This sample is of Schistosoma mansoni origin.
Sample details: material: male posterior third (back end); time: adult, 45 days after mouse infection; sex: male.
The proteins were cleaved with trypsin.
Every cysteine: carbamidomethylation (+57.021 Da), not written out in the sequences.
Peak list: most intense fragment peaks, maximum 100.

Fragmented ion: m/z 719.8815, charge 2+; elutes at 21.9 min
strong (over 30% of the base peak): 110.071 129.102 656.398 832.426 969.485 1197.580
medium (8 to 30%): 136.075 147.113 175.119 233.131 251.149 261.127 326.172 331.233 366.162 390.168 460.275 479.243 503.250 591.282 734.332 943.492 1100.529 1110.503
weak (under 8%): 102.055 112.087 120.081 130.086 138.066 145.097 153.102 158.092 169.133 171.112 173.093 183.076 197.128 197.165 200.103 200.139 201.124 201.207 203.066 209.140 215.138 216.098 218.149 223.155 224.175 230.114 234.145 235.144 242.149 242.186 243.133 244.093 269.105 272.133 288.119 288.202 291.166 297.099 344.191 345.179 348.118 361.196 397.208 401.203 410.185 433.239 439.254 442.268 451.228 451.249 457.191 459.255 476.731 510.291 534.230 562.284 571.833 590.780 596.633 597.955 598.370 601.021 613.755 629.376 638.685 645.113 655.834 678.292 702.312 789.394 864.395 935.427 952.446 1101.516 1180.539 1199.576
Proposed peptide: KLPMHLQSSQNR, very high, 99%
Modifications: none | Molecular formula: C60H103N21O18S | Error: -1.8 ppm | Protein match: dihydropyrimidinase (G4VES1) | Measured neutral mass: 1437.748 Da
Assignments: y10 (1197.580); y8 (969.485); y7 (832.426); imm(H) (110.071); y5 (591.282); y1 (175.119); y9 (1100.529); int. HL (251.149); int. LPMH (479.243); b8-18^2+ (459.255); y6-17 (702.312); int. HL-28 (223.155); int. MH (269.105); y11^2+ (655.834); y10-17^2+ (590.780); b2-18 (224.175); imm(R-17) (112.087); b2 (242.186); y8-17^2+ (476.731); int. LQ (242.149); y2-17 (272.133); y1-17 (158.092); int. QS (216.098)